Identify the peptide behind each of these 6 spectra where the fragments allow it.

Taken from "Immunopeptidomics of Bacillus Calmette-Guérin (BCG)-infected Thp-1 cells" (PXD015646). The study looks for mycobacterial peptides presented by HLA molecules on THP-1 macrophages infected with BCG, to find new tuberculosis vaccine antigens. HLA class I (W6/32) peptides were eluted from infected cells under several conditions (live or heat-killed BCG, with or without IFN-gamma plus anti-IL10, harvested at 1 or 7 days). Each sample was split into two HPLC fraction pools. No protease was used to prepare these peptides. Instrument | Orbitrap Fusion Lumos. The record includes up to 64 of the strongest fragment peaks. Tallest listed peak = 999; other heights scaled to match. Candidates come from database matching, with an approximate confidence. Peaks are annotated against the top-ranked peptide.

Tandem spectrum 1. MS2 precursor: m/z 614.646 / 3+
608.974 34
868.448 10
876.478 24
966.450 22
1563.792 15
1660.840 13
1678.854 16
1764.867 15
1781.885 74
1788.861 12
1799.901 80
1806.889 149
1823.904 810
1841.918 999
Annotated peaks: y6+ (876.478) | b8+ (966.450) | b12+ (1563.792) | b13+ +P (1660.840) | prec-NH3+++ (608.974) | prec+ (1841.918)
Best hit: SRGEHRQDRRERPY (confidence 60%)

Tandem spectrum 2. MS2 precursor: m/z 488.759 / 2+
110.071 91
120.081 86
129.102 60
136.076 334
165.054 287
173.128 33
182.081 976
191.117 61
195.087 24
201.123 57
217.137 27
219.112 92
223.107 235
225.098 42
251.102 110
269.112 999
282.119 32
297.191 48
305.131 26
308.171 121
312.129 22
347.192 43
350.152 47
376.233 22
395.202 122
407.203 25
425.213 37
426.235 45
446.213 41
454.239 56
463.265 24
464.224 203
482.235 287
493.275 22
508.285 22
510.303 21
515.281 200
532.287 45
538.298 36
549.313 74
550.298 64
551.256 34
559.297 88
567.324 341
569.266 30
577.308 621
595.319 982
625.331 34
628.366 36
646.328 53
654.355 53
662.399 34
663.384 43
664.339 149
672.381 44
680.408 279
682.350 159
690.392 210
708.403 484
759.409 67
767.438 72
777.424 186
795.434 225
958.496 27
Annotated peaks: y1+ +Y (182.081) | y2+ +S (269.112) | b3+ +LGH (308.171) | b4+ +S (395.202) | b5+ +S (482.235) | b6+ +L (595.319) | b7+ +I (708.403) | b8+ +S (795.434) | y2-H2O+ (251.102) | b5-H2O+ (464.224) | b6-H2O+ (577.308) | b7-H2O+ (690.392) | b8-H2O+ (777.424) | a5+ (454.239) | a6+ (567.324) | a7+ (680.408) | a8+ (767.438) | int. SL-CO (173.128) | int. GH (195.087) | int. SL (201.123) | int. HS (225.098) | int. GHS (282.119) | int. HSS (312.129) | int. HSSL (425.213) | imm(H) (110.071) | imm(Y) (136.076)
Best hit: LGHSSLISY (confidence 99%)
Modified residues: none
Theoretical neutral mass: 975.5025 Da
Explained intensity: 73%
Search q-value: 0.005

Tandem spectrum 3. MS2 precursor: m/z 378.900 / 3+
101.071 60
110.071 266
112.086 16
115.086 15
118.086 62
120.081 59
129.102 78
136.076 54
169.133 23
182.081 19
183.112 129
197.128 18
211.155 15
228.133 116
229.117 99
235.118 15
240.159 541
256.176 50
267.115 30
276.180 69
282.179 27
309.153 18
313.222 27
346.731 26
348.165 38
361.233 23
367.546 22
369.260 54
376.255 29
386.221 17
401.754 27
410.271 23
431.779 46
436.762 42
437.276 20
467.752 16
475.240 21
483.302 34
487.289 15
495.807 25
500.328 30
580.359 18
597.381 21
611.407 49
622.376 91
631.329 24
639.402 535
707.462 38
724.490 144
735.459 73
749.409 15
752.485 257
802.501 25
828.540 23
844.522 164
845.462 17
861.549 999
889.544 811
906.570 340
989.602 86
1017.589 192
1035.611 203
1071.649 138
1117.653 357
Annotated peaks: y1+ +V (118.086) | b2+ +RV (256.176) | b3+ +L (369.260) | b4+ +N (483.302) | b5+ +R (639.402) | b6+ +L (752.485) | b7+ +H (889.544) | y2-H2O+ (228.133) | y2-NH3+ (229.117) | y6-NH3+ (749.409) | b5-NH3+ (622.376) | b6-NH3+ (735.459) | b7-NH3++ (436.762) | a5+ (611.407) | a6+ (724.490) | a7+ (861.549) | imm(Q) (101.071) | imm(H) (110.071) | imm(R-NH3) (112.086)
Best hit: RVLNRLHQV (confidence 99%)
Modified residues: none
Theoretical neutral mass: 1133.6782 Da
Explained intensity: 54%
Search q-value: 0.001

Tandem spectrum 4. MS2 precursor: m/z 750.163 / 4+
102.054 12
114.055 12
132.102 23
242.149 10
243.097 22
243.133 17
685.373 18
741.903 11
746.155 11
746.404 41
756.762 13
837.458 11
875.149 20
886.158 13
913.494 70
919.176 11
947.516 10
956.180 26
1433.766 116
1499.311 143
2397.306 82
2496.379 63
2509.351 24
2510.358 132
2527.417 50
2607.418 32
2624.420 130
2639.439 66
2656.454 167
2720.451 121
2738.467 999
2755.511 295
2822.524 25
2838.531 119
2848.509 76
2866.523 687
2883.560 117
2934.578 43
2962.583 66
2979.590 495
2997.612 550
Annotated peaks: y1+ +L (132.102) | y20+ (2527.417) | y21+ +E (2656.454) | y21+++ (886.158) | y22+ +V (2755.511) | y22+++ (919.176) | b1+ +[+42.0106]-A (114.055) | b2+ +E (243.097) | b20+ (2510.358) | b20+++ (837.458) | b21+++ +L (875.149) | b22+ +D (2738.467) | b22+++ (913.494) | b23+ +Q (2866.523) | b23++ (1433.766) | b23+++ (956.180) | y2-H2O+ (242.149) | y2-NH3+ (243.133) | y21-NH3+ (2639.439) | b22-H2O+ (2720.451) | b23-H2O+ (2848.509) | a23+ (2838.531) | prec++ (1499.311) | prec+ (2997.612) | imm(E) (102.054)
Best hit: [+42.0106]-AEVEQKKKRTFRKFTYRGVDLDQL (confidence 90%)
Modified residues: acetylation on the N-terminus
Theoretical neutral mass: 2996.6196 Da
Explained intensity: 76%
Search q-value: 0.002

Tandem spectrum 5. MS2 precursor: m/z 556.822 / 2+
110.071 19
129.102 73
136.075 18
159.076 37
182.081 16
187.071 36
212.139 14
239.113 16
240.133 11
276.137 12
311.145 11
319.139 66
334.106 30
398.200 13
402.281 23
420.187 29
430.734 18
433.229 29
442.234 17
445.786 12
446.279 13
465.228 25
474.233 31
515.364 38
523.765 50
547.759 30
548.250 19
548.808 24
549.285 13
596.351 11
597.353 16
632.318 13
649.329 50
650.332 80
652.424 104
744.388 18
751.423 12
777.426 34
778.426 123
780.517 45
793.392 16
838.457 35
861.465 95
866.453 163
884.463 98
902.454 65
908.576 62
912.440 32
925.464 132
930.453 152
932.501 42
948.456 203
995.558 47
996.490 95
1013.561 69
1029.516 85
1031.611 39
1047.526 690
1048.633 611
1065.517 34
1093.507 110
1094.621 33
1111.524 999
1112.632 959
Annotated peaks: y3+ +RKV (402.281) | y4+ +L (515.364) | y5+ +H (652.424) | y6+ +K (780.517) | y7+ +Q (908.576) | b8+ (995.558) | y7-NH3++ (446.279) | prec+ (1112.632) | imm(H) (110.071)
Best hit: GM[+15.9949]QKHLRKV (confidence 90%)
Modified residues: oxidation on M2
Theoretical neutral mass: 1111.6284 Da
Explained intensity: 21%
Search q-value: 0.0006

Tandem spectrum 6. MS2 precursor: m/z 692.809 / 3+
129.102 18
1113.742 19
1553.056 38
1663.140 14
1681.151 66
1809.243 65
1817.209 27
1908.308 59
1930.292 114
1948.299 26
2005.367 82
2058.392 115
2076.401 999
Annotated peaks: y10+ (1113.742) | y14+ (1553.056) | y15+ +K (1681.151) | y16+ +K (1809.243) | y17+ +V (1908.308) | y18+ +P (2005.367) | b17+ (1817.209) | b18+ +L (1930.292) | y1-H2O+ (129.102) | prec+ (2076.401)
Best hit: APVKKLVVKGGKKKKQVLK (confidence 90%)
Modified residues: none
Theoretical neutral mass: 2075.4034 Da
Explained intensity: 90%
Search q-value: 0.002